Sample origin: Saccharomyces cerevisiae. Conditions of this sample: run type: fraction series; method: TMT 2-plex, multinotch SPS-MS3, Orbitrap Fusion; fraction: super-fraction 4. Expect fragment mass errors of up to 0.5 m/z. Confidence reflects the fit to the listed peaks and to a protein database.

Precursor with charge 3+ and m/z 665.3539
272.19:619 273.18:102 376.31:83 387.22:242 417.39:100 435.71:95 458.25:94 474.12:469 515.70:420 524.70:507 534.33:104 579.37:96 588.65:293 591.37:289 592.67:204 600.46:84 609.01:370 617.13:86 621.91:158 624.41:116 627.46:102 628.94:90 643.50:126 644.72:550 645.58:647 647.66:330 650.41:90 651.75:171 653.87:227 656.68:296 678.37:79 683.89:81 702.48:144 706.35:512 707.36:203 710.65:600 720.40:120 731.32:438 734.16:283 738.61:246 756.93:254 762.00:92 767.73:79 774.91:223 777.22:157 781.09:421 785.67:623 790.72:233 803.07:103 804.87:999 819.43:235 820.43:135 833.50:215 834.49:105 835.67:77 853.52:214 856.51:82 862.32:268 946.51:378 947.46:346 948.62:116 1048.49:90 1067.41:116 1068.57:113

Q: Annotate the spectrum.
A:
272.19 → y2 +PR
387.22 → y3 +D
534.33 → y4 +F
706.35 → y6 +DG
819.43 → y7 +L
474.12 → y8 2+ +Q
1048.49 → y9 +T
720.40 → b4
833.50 → b5 +L
946.51 → b6 +I
588.65 → b8 2+ +TQ
644.72 → b9 2+ +L
731.32 → b11 2+ +DG
804.87 → b12 2+ +F
579.37 → b8-H2O 2+
524.70 → y9 2+ or b7 2+
591.37 → b3 or y5
707.36 → y6 isotope
820.43 → y7 isotope
834.49 → b5 isotope

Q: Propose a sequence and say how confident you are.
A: (+229.16)-TM(+15.99)LELITQLDGFDPR, confident

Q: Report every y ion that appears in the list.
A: y2, y3, y4, y6, y7, y8 and y9.